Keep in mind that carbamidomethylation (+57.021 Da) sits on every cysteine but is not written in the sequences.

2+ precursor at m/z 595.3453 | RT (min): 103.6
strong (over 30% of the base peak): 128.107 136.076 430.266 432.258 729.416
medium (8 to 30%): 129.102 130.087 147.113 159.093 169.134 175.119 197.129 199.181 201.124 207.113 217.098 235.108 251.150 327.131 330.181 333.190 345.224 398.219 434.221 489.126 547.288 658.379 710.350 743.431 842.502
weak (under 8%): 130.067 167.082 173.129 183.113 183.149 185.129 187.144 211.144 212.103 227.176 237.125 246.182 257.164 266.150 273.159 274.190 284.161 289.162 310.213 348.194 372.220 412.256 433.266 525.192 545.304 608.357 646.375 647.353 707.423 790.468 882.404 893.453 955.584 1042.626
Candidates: {"FSLIALDPSVK": "confident, 99%"}
Modified residues: none; Chemical formula: C56H92N12O16; Calculated monoisotopic mass: 1188.6754 Da; Intensity explained: 37%; Protein's organism: Bombyx mori; Precursor neutral mass: 1188.676 Da; Residues whose order the peaks leave open: L6-D7, P8-S9
Peak annotations:
147.113 y1
246.182 y2
430.266 y4
658.379 y6
729.416 y7
842.502 y8
955.584 y9
1042.626 y10
235.108 b2
348.194 b3
129.102 y1-H2O
130.087 y1-NH3
412.256 y4-H2O
217.098 b2-H2O
330.181 b3-H2O
207.113 a2
266.150 internal PSV-H2O
284.161 internal PSV

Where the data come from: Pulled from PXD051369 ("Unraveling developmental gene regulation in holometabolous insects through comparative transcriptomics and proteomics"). The sample under study is from Bombyx mori. The sample: material: whole animal; time: egg, freshly laid (white); stage: egg. Protein digestion was performed with trypsin. Measured on Orbitrap Exploris 480 (HCD).